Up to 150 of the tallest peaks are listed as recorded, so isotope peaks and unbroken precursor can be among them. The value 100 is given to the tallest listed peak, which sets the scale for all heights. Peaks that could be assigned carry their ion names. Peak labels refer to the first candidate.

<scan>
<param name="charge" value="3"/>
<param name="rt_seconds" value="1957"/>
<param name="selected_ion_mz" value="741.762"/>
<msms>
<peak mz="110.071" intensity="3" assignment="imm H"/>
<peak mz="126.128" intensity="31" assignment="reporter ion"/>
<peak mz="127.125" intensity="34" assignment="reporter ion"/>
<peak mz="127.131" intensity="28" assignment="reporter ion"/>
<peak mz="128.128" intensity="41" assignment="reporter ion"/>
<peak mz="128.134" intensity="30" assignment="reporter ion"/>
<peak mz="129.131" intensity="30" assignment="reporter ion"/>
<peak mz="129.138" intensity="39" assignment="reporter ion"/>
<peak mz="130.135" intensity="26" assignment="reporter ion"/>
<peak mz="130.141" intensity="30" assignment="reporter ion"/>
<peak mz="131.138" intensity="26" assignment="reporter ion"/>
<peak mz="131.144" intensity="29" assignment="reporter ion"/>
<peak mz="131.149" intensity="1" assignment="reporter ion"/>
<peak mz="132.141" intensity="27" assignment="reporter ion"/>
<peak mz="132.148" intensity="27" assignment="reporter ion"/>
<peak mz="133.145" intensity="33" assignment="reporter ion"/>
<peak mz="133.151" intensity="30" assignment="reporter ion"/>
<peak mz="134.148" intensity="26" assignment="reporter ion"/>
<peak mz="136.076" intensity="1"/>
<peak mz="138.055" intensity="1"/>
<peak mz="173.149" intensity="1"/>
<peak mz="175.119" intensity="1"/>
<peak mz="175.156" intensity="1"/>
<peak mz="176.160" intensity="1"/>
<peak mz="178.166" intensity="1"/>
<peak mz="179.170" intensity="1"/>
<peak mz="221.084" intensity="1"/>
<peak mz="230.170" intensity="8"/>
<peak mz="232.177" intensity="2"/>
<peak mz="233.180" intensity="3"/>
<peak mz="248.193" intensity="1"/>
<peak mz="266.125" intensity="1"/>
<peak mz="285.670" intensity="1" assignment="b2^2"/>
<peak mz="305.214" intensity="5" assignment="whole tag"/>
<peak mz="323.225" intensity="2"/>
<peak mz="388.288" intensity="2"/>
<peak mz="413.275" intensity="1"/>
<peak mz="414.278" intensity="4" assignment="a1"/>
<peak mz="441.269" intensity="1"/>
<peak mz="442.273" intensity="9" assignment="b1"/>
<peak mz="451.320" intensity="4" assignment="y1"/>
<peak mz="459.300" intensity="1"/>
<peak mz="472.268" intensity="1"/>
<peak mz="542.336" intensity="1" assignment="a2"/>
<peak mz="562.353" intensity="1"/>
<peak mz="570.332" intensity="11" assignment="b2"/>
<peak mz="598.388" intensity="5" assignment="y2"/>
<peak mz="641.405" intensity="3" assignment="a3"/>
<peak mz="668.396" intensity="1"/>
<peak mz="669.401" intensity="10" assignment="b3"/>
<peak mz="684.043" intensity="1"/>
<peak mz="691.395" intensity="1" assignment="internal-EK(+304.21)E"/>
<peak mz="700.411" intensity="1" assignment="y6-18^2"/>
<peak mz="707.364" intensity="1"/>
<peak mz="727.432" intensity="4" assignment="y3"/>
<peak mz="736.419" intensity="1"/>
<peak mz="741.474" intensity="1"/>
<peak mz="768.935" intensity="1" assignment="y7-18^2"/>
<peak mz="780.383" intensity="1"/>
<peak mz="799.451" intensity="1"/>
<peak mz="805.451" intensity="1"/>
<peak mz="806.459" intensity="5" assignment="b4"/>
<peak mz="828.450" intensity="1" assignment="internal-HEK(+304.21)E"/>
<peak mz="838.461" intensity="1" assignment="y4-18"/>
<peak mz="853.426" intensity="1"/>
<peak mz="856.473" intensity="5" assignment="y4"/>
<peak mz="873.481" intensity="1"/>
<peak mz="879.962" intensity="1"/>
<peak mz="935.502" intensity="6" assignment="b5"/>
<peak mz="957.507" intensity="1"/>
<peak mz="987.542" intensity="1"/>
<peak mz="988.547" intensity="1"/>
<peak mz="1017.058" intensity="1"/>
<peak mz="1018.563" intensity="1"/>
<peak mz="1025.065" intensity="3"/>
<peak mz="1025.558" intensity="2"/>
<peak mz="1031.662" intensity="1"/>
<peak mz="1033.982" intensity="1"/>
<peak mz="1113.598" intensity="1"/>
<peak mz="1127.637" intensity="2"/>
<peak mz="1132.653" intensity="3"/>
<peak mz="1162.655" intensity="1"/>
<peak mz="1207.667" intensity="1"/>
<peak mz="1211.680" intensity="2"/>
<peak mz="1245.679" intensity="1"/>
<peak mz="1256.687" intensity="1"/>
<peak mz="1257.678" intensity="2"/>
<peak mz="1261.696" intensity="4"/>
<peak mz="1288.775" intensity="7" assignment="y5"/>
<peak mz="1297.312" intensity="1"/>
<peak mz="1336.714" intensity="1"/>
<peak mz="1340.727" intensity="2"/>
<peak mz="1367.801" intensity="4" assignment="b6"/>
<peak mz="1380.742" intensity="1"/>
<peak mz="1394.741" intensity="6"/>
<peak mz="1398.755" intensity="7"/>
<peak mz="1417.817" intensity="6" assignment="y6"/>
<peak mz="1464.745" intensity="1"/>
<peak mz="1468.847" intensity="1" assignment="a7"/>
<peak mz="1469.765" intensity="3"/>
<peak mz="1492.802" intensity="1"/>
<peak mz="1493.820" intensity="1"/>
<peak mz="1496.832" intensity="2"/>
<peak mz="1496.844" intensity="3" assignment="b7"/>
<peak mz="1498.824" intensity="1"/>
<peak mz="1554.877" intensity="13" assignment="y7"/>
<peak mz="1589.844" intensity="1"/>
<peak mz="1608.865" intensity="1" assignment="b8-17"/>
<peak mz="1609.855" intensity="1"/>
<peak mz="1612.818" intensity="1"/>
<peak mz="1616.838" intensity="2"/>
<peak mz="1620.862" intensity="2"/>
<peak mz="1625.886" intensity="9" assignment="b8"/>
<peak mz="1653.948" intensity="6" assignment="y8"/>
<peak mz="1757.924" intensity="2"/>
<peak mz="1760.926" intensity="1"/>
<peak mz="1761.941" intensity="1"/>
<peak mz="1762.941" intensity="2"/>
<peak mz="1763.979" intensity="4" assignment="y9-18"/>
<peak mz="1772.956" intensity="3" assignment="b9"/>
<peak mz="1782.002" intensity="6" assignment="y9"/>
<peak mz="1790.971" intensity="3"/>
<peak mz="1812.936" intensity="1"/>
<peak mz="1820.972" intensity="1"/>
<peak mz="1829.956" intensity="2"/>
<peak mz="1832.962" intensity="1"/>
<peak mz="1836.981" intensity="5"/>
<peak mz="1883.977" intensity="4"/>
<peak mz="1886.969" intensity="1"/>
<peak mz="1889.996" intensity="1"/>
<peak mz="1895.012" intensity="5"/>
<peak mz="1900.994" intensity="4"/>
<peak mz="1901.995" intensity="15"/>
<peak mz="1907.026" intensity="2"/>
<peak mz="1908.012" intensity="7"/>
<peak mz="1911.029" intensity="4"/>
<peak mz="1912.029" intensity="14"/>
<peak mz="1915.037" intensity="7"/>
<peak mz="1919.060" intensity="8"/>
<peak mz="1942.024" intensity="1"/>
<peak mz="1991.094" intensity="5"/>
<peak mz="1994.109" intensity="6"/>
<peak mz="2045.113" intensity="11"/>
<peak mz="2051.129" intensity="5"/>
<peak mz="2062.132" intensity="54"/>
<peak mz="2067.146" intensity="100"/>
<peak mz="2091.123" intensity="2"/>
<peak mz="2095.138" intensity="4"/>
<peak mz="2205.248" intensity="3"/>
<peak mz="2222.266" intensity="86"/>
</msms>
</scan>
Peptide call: (+304.21)-HQVHEK(+304.21)EEFK(+304.21)
Estimated probability: 99%
Calculated monoisotopic mass: 2222.2629 Da
Bond coverage: 9 of 9
Source protein: Neurofibromin (Nf1, P97526)
Location: 1557-1566
Precursor neutral mass: 2222.264 Da
Residues whose order the peaks leave open: none

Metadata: Source species: Rattus norvegicus. The sample: material: hippocampus; time: young adult (8 weeks old at start); tmt mix: ethanol gavage and water gavage rats; fraction: 1. Enzyme: trypsin. Tandem mass spectra were obtained on Q Exactive HF.